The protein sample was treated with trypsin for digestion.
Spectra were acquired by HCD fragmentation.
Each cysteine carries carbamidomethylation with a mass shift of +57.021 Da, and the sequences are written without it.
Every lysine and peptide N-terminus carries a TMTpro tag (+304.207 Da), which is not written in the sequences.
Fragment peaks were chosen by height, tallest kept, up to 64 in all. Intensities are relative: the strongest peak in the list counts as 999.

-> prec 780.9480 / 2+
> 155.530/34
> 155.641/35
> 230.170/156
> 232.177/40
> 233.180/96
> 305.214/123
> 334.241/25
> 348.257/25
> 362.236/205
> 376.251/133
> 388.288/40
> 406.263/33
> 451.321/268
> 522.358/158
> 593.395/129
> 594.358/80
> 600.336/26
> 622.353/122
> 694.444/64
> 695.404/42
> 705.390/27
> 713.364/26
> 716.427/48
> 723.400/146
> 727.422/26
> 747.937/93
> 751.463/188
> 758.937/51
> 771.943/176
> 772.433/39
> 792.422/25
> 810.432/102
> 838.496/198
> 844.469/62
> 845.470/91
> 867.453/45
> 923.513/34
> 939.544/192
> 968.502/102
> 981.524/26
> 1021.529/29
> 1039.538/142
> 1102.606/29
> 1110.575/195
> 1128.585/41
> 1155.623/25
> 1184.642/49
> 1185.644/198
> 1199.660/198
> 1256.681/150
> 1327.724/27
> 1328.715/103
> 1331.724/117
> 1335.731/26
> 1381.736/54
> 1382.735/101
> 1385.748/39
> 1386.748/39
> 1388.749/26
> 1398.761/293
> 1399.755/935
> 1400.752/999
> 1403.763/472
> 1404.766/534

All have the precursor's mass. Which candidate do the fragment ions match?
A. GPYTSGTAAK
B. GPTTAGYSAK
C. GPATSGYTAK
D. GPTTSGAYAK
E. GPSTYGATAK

GPYTSGTAAK, candidate A.

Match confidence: very high
Matched peaks: tag ion = 305.214, a1 = 334.241, b1 = 362.236, y1 = 451.321, y2 = 522.358, y3 = 593.395, a3 = 594.358, y9^2 = 600.336, b3 = 622.353, y4 = 694.444, a4 = 695.404, b4-18 = 705.390, b4 = 723.400, y5 = 751.463, precursor-18^2 = 771.943, precursor-17^2 = 772.433, b5-18 = 792.422, b5 = 810.432, y6 = 838.496, b6 = 867.453, y7 = 939.544, b7 = 968.502, b8-18 = 1021.529, b8 = 1039.538, y8 = 1102.606, b9 = 1110.575, y9 = 1199.660